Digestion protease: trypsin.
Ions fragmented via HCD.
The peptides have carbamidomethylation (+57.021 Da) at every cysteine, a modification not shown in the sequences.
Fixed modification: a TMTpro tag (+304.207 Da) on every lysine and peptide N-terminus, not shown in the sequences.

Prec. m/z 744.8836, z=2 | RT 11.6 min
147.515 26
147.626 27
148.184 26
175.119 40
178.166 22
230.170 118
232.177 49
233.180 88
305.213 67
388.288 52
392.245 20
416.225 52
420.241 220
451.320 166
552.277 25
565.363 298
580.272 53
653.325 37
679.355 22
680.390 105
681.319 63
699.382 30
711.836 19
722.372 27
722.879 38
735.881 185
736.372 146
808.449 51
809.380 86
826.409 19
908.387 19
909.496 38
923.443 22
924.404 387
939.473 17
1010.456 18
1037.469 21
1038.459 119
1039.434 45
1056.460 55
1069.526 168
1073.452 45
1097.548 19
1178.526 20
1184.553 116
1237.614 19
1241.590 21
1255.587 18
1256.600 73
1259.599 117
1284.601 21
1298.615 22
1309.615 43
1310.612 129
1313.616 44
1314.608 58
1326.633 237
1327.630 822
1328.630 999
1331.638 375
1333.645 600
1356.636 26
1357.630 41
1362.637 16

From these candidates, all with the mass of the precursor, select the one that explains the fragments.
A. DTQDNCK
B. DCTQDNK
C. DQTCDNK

Answer B: DCTQDNK. Matching the b and y ions to the spectrum gives 4 for A, 11 for B and 8 for C.

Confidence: 0.99
Identified fragments: b5 (924.404), y2 (565.363), b1 (420.241), precursor-H2O^2 (735.881), y6 (1069.526), y1 (451.320), precursor-NH3^2 (736.372), y3 (680.390), b4 (809.380), tag ion (305.213), b3 (681.319), b2 (580.272), y4 (808.449), y5 (909.496), a3 (653.325), a2 (552.277), a1 (392.245)